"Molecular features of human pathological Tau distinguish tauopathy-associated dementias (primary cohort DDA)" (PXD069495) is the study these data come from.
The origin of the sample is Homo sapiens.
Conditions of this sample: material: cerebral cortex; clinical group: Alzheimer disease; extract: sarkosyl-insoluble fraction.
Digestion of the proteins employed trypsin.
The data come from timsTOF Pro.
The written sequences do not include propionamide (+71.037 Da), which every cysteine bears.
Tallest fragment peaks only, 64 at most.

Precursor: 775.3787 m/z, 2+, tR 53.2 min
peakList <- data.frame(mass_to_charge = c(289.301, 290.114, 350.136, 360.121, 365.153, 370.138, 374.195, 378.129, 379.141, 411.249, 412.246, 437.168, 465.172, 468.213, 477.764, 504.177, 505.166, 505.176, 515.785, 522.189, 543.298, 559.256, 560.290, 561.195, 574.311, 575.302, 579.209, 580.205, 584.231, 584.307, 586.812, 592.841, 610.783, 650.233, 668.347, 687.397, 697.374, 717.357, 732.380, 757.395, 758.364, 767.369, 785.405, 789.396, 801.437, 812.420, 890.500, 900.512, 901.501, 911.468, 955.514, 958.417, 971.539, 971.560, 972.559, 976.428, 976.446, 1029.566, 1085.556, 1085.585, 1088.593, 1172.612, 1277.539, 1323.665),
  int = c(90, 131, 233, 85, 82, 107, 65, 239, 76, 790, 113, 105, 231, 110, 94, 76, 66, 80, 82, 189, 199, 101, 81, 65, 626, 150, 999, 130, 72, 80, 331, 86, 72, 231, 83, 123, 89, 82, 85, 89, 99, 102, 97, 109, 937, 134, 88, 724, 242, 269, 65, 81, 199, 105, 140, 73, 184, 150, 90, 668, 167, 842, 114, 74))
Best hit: (fo)-DAYSGGAVNLYHVR
Chance of being right: 90%
Monoisotopic mass: 1548.7321 Da
Precursor mass error: +6.9 ppm
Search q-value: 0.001
Neutral mass: 1548.743 Da
Stretches of unproven order: D1-A2, H12-R14
Annotation:
350.136  a3
360.121  b3-H2O
378.129  b3
411.249  y3
477.764  y8-NH3++
504.177  b5-H2O
522.189  b5
543.298  y10++
561.195  b6-H2O
574.311  y4
579.209  b6
586.812  y11++
650.233  b7
668.347  y12++
687.397  y5
801.437  y6
900.512  y7
958.417  b10-H2O
971.539  y8
976.428  b10
1085.585  y10
1172.612  y11